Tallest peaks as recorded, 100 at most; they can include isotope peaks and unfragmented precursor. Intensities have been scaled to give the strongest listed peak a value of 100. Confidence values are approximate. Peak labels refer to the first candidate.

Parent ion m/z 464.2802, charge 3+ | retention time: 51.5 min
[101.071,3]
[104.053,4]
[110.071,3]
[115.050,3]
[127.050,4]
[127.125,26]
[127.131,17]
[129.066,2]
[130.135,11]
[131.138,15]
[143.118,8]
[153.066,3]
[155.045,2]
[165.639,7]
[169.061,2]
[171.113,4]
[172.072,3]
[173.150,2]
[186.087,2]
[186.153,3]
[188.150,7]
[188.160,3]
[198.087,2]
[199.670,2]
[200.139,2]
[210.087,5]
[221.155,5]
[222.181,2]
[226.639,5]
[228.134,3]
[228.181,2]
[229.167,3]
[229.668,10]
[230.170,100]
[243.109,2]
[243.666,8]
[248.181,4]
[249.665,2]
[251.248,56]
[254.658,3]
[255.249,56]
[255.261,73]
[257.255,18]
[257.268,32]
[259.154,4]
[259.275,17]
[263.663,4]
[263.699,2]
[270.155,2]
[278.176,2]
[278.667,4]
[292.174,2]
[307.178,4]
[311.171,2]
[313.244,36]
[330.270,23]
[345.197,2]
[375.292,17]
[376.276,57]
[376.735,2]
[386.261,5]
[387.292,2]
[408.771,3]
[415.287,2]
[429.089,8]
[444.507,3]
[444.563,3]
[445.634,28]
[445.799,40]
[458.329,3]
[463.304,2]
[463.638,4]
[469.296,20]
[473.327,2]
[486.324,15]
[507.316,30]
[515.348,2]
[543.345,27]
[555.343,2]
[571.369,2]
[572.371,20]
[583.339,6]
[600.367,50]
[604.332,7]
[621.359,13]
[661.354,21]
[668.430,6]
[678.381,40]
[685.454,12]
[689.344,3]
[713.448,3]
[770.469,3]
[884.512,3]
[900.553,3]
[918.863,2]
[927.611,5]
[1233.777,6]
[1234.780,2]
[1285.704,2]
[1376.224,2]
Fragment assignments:
376.276	y(1) +K(tmt)
507.316	y(2) +M
621.359	y(3) +N
678.381	y(4) +G
486.324	b(2) +K(tmt)Q
243.666	b(2)++
543.345	b(3) +G
600.367	b(4) +G
713.448	b(5) +L
770.469	b(6) +G
884.512	b(7) +N
604.332	y(3)-NH3
661.354	y(4)-NH3
469.296	b(2)-NH3
263.663	b(3)-NH3++
583.339	b(4)-NH3
292.174	b(4)-NH3++
376.735	b(6)-H2O++
330.270	a(1)
458.329	a(2)
515.348	a(3)
572.371	a(4)
685.454	a(5)
228.134	internal GGL
243.109	internal QGG
101.071	immonium Q
104.053	immonium M
230.170	whole tag
127.125	reporter ion
127.131	reporter ion
130.135	reporter ion
131.138	reporter ion
Top hit: K(tmt)QGGLGNMK(tmt) - 0.85 / (tmt)-KQGGLGNMK(tmt) - 0.10
The doubt is over which residue is modified.
PTMs: a TMT 6/10/11-plex tag on K1 and a TMT 6/10/11-plex tag on K9; Formula: C54[13C]8H109N15[15N]2O16S; Calculated mass: 1389.8168 Da; Mass error: +1.4 ppm; Matched intensity: 49%; Bond coverage: 7 of 8; Protein match: Peroxiredoxin-1 (A0A3Q2E1H5); Location: 92-100; Protein's organism: Cyprinodon variegatus; Measured neutral mass: 1389.819 Da; Residues the ladder does not order: K1-Q2

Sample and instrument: Taxon: Cyprinodon variegatus. The enzyme used for digestion was trypsin. Instrument used: LTQ Orbitrap Elite.